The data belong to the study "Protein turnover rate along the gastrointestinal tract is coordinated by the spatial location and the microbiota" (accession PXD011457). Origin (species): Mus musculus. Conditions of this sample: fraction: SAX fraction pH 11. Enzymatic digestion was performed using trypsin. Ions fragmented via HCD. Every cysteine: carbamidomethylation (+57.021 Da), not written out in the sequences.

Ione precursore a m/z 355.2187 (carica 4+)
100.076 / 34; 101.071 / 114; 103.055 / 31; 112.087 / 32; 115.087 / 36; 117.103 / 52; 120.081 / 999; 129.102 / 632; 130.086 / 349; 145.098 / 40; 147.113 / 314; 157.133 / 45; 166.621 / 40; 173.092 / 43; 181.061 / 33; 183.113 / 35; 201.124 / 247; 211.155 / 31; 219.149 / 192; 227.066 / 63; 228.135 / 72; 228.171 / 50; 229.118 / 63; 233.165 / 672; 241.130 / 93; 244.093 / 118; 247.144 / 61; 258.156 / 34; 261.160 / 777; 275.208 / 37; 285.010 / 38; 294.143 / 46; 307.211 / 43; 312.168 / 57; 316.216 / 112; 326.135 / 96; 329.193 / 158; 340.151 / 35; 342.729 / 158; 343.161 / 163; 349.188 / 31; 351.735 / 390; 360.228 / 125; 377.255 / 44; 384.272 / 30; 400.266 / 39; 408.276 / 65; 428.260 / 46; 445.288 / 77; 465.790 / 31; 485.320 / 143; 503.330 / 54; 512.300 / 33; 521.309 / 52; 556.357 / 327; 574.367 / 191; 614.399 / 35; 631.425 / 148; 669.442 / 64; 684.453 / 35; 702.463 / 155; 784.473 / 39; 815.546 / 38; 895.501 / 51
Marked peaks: 147.113 is y(1); 275.208 is y(2); 631.425 is y(5); 316.216 is y(5)++; 702.463 is y(6); 351.735 is y(6)++; 815.546 is y(7); 408.276 is y(7)++; 465.790 is y(8)++; 261.160 is b(2); 360.228 is b(3); 129.102 is y(1)-H2O; 130.086 is y(1)-NH3; 614.399 is y(5)-NH3; 307.211 is y(5)-H2O++; 684.453 is y(6)-H2O; 342.729 is y(6)-H2O++; 521.309 is y(9)-NH3++; 233.165 is a(2); 145.098 is internal-AT-CO; 173.092 is internal-AT; 201.124 is internal-DL-CO; 219.149 is internal-FV-CO; 228.135 is internal-VQ; 228.171 is internal-VK; 229.118 is internal-DL; 244.093 is internal-QD; 247.144 is internal-FV; 258.156 is internal-TR; 329.193 is internal-ATR; 343.161 is internal-VQD; 384.272 is internal-RVK; 428.260 is internal-ATRV; 485.320 is internal-TRVK; 101.071 is Imm-Q; 112.087 is Imm-R-NH3; 120.081 is Imm-F
ID: LFVQDLATRVKK
Probability: 99%
Alternatives: none
Molecular formula: C65H112N18O17 | Monoisotopic mass: 1416.8453 Da | Precursor error: +0.3 ppm | Share of listed intensity explained: 80% | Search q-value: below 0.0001 | Protein's organism: Mus musculus | Measured neutral mass: 1416.846 Da | Order not shown by the fragments: L1-F2, T8-V10